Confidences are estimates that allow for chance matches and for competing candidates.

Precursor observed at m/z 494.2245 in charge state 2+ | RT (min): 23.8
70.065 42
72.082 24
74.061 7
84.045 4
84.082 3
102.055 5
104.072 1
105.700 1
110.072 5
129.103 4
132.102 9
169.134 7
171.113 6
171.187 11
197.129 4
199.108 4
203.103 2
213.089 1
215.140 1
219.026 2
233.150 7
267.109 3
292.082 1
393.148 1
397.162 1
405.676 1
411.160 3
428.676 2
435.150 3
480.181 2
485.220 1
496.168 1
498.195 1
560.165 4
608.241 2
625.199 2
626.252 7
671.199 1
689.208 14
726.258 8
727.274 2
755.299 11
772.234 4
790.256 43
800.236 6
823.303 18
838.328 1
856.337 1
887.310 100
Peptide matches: {"HEGSSQETI": "99%"}
Mods: none | Formula: C39H62N12O18 | Monoisotopic mass: 986.4305 Da | Precursor mass error: +4.0 ppm | Matched intensity: 19% | Bond coverage: 6 of 8 | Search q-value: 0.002 | Taxon: Homo sapiens | Neutral mass: 986.434 Da | Stretches of unproven order: H1-E2, G3-S4
Annotation:
m/z 74.061: T immonium
m/z 84.045: E-H2O immonium
m/z 102.055: E immonium
m/z 110.072: H immonium
m/z 132.102: y1
m/z 215.140: y2-H2O
m/z 233.150: y2
m/z 267.109: b2
m/z 393.148: b4-H2O
m/z 411.160: b4
m/z 428.676: b8²⁺
m/z 480.181: b5-H2O
m/z 485.220: precursor-H2O²⁺
m/z 498.195: b5
m/z 608.241: b6-H2O
m/z 626.252: b6
m/z 755.299: b7
m/z 838.328: b8-H2O
m/z 856.337: b8

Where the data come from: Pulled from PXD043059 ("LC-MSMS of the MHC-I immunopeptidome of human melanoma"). Organism(s): Homo sapiens. Sample details: extract: MHC class I immunoprecipitated peptides. The peptides under study were measured in the absence of a protease digestion step. Acquired on orbitrap.